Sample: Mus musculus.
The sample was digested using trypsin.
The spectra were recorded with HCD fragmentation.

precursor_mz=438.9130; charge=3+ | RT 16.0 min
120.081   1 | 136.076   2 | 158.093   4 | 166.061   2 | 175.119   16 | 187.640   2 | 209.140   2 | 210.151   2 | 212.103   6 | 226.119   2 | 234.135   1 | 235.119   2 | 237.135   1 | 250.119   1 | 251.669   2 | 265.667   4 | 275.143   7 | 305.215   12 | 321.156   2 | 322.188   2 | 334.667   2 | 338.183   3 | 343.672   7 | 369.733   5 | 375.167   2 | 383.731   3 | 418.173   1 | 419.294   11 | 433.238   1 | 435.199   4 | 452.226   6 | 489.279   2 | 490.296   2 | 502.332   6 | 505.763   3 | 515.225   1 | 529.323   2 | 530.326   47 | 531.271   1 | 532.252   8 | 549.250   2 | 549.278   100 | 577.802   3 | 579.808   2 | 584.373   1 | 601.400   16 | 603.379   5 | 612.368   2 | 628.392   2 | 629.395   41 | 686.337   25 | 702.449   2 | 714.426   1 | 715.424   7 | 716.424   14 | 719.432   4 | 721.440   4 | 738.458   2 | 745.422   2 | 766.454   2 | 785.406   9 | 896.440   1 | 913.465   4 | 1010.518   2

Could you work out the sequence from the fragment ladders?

Precursor m/z 438.9130, charge 3+, neutral mass 1313.717 Da.

y series, read from the C-terminus, beginning at water plus a proton (19.018):
y1 175.119: +156.101 = R
y2 338.183: +163.064 = Y
y3 452.226: +114.043 = N
y4 549.278: +97.052 = P
y5 686.337: +137.059 = H
y6 785.406: +99.069 = V
y7 913.465: +128.059 = Q
Last y ion to whole peptide (MH+): 401.26 = P with the terminal +304.21

For the b series, read from the N-terminus and start from a proton (1.007):
b2 530.326: +529.319 = maybe P + Q, after taking off the terminal +304.21; order not shown
b3 629.395: +99.069 = V
b4 766.454: +137.059 = H

The matched peptide reads [TMTpro]-PQVHPNYR and has a calculated mass of 1313.717 Da.

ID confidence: 99%
Identified fragments: 549.28 [y4+], 530.33 [b2+], 629.40 [b3+], 686.34 [y5+], 175.12 [y1+], 601.40 [a3+], 305.22 [cleaved tag], 785.41 [y6+], 532.25 [y4-NH3+], 343.67 [y5++], 275.14 [y4++], 212.10 [internal-PN], 452.23 [y3+], 502.33 [a2+], 435.20 [y3-NH3+], 158.09 [y1-NH3+], 913.47 [y7+], 338.18 [y2+], 383.73 [b4++], 375.17 [internal-PNY], 766.45 [b4+], 321.16 [y2-NH3+], 136.08 [immonium Y], 209.14 [internal-VH-CO], 612.37 [b3-NH3+], 489.28 [b6++], 235.12 [internal-HP], 738.46 [a4+], 896.44 [y7-NH3+], 237.14 [internal-VH], 433.24 [parent-NH3+++], 531.27 [y4-H2O+]